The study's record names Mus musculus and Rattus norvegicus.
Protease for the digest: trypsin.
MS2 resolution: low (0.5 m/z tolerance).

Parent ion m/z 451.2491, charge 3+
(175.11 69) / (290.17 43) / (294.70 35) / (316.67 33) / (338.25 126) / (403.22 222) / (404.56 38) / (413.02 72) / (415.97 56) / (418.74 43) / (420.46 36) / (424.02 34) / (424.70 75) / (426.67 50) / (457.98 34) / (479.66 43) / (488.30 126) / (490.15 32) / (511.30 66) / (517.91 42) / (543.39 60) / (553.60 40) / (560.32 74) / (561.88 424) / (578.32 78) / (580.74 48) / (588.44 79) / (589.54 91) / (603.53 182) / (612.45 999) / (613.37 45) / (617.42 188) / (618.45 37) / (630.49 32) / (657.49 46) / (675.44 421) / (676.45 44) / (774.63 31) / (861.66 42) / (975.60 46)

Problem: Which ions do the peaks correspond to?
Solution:
175.11	y1 +R
290.17	y2 +D
403.22	y3 +I
588.44	y4 +K(cam)
294.70	y4++
675.44	y5 +S
338.25	y5++
975.60	y8 +NSV
488.30	y8++
561.88	y9++ +F
612.45	y10++ +T
578.32	b5
589.54	b10++
603.53	y10-H2O++
560.32	b5-H2O
676.45	y5 isotope

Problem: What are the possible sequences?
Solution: KTFNSVSK(cam)IDR
Est. probability: 90%

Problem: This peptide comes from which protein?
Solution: Gamma-aminobutyric acid receptor subunit alpha-1 (Gabra1, P62812, Mus musculus), residues 410 to 420; the same sequence is also encoded elsewhere (other genes: 3).

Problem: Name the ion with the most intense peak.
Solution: The m/z 612.45 peak is y10++, meaning the last 10 residues (TFNSVSKIDR), charge 2+.

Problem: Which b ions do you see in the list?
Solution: b5 and b10.

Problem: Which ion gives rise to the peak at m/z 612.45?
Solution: The ion at m/z 612.45 is y10++, corresponding to the last 10 residues (TFNSVSKIDR), charge 2+.